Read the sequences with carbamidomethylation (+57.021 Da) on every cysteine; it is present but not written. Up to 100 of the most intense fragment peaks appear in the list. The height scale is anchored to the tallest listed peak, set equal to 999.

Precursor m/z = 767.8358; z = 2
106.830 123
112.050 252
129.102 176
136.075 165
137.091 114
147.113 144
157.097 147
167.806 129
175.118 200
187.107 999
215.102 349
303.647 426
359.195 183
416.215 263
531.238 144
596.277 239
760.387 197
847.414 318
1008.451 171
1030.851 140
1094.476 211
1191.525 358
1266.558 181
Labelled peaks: a(2) 187.107 | y(12) 1191.525 | b(2) 215.102 | y(9) 847.414 | y(4) 416.215 | y(12)++ 596.277 | y(11) 1094.476 | y(8) 760.387 | y(3) 359.195 | y(1)-H2O 129.102 | y(1) 147.113
Proposed sequence: DVEPSCSGSSLGPDK
Confidence: 99%
Other contenders: none found
Modified residues: only the fixed ones
Share of listed intensity explained: 61%
Backbone bonds with an ion: 8 of 14
Protein match: Peroxynitrite isomerase THAP4 (THAP4, Q8WY91)
Residues: 264-278
Species: Homo sapiens
Precursor neutral mass: 1533.657 Da
Residues the ladder does not order: D1-V2, S5-C6, G8-L11, P13-D14

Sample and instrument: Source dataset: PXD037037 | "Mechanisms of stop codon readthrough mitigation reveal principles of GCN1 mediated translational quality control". Organisms in this study: Caenorhabditis elegans and Homo sapiens. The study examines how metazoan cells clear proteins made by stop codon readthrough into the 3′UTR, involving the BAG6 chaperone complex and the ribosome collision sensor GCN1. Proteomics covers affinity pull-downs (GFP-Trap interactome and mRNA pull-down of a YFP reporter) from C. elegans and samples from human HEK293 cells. Peptides were produced with trypsin as the protease. For these measurements the instrument was Q Exactive HF and fragmentation was done by HCD.